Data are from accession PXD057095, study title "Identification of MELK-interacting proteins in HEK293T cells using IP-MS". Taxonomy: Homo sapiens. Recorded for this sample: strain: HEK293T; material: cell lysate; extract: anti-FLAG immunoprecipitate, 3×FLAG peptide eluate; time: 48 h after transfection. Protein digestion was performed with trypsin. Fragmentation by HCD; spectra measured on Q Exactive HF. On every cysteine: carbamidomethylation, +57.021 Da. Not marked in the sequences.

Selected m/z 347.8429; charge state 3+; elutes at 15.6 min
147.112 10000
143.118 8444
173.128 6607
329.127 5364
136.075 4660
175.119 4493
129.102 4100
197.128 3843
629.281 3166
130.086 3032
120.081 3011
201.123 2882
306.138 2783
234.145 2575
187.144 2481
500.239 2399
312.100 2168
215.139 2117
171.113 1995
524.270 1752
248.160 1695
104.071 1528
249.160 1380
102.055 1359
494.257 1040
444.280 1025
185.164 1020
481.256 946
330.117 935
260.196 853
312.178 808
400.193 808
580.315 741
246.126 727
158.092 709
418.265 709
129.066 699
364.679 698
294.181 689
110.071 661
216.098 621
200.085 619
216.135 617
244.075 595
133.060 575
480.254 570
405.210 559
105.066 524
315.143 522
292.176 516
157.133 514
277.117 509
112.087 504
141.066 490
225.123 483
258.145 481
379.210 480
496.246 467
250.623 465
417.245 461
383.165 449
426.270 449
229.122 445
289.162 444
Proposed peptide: ELAVEGMHR
P(correct): 0.99
Alternatives: none
Mods: none | Chemical formula: C43H72N14O14S | Calculated monoisotopic mass: 1040.5073 Da | Share of listed intensity explained: 22% | Bond coverage: 6 of 8 | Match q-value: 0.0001 | Source protein: Leucine--tRNA ligase, cytoplasmic (LARS1, Q9P2J5) | Protein positions: 837-845 | Species: Homo sapiens | Neutral mass: 1040.507 Da
Matched peaks: 175.119 = y1, 312.178 = y2, 500.239 = y4, 250.623 = y4++, 629.281 = y5, 315.143 = y5++, 364.679 = y6++, 400.193 = y7++, 158.092 = y1-NH3, 306.138 = y5-H2O++, 225.123 = b2-H2O, 524.270 = b5-H2O, 102.055 = a1, 215.139 = a2, 110.071 = imm(H), 112.087 = imm(R-NH3)